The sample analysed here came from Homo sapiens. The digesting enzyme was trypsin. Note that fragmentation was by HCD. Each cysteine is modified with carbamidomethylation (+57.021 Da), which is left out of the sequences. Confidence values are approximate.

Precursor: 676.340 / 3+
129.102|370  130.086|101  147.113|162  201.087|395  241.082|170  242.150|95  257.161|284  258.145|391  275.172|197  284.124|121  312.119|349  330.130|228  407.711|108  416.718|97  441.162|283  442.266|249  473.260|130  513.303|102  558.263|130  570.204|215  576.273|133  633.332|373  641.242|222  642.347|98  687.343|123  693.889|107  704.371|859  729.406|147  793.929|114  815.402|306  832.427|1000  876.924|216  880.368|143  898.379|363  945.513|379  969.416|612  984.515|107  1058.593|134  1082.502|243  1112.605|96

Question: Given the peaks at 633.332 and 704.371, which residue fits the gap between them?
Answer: A residue mass of 71.037, that of alanine (A), matches the observed gap of 71.039.

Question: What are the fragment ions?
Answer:
- y1-H2O, 129.102
- y1-NH3, 130.086
- y1, 147.113
- internal EA, 201.087
- b2, 241.082
- internal LQ, 242.150
- y2-H2O, 257.161
- y2-NH3, 258.145
- y2, 275.172
- a3, 284.124
- b3, 312.119
- internal EAE, 330.130
- y7-H2O++, 407.711
- y7++, 416.718
- b4, 441.162
- internal KEAL, 442.266
- y8++, 473.260
- b5, 570.204
- y5, 633.332
- b6, 641.242
- y6-NH3, 687.343
- y12++, 693.889
- y6, 704.371
- y13++, 729.406
- y14++, 793.929
- y7-NH3, 815.402
- y7, 832.427
- b16++, 876.924
- b8-H2O, 880.368
- b8, 898.379
- y8, 945.513
- b9, 969.416
- y9, 1058.593
- b10, 1082.502
- y10-NH3, 1112.605

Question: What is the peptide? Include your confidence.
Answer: [-17.0265]-QEAEEAKEALLQASRDQK
Confidence: 99%

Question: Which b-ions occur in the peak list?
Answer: b2, b3, b4, b5, b6, b8, b9, b10 and b16.

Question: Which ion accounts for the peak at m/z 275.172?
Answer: Ion: y2. m/z: 275.172. Corresponds to the last 2 residues (QK), charge 1+.